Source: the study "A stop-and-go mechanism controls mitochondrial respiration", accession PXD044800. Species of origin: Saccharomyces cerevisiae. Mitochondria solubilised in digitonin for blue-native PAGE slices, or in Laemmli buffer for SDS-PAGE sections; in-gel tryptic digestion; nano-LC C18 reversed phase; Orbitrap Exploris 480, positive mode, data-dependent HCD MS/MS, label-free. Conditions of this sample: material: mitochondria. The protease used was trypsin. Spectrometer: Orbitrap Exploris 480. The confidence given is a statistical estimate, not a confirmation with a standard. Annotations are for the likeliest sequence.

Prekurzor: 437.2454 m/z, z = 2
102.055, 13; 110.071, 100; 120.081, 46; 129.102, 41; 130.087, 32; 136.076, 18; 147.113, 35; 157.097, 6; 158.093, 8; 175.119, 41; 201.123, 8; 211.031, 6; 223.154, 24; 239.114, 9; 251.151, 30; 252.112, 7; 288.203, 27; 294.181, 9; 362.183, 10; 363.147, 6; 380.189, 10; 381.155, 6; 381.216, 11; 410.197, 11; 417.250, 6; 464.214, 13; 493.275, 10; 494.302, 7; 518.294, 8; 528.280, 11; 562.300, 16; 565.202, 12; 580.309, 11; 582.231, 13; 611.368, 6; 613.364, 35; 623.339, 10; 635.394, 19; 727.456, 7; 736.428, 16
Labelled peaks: [(147.11, "y1"), (294.18, "y2"), (381.22, "y3"), (494.30, "y4"), (623.34, "y5"), (736.43, "y6"), (251.15, "b2"), (380.19, "b3"), (493.28, "b4"), (580.31, "b5"), (129.10, "y1-H2O"), (130.09, "y1-NH3"), (362.18, "b3-H2O"), (562.30, "b5-H2O"), (223.15, "a2"), (201.12, "IS internal"), (102.06, "imm E"), (110.07, "imm H"), (120.08, "imm F")]
Call: HLEISFK (prob. 99%)
Precursor mass error: +0.7 ppm; Share of listed intensity explained: 61%; Cleavages seen: 6 of 6; From protein: Small ribosomal subunit protein uS4m (NAM9, P27929); Stretches of unproven order: none